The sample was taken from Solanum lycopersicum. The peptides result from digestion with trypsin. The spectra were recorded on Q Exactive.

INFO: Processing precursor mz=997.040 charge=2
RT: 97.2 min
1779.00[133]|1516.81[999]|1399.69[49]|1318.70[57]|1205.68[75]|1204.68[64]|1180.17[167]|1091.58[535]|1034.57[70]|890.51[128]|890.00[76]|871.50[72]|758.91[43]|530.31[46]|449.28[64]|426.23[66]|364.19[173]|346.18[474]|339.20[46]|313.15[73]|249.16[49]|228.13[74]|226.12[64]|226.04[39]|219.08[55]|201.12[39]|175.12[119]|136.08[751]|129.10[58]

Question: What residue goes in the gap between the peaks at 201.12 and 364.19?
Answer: The separation is 163.07, consistent with tyrosine (Y) at residue mass 163.06.

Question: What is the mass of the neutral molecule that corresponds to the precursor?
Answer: Computed: 1992.065 Da. Method: (m/z − 1.00728) × 2.

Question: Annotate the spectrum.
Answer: 1516.81 is y13, 136.08 is immonium Y, 1091.58 is y9, 346.18 is b3-18, 364.19 is b3, 175.12 is y1, 1205.68 is y10 13C, 228.13 is NI internal, 313.15 is PTN internal, 871.50 is y7, 1034.57 is y8, 426.23 is LPTN internal, 1204.68 is y10, 1318.70 is y11, 530.31 is y4, 758.91 is y13^2+, 201.12 is b2

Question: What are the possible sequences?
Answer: LSYLPTNIGYELVNLQR (prob. 99%)

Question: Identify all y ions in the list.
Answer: y1, y4, y7, y8, y9, y10, y11 and y13.

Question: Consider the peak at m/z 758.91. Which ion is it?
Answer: Peak at m/z 758.91, assigned y13^2+: the last 13 residues (PTNIGYELVNLQR), charge 2+.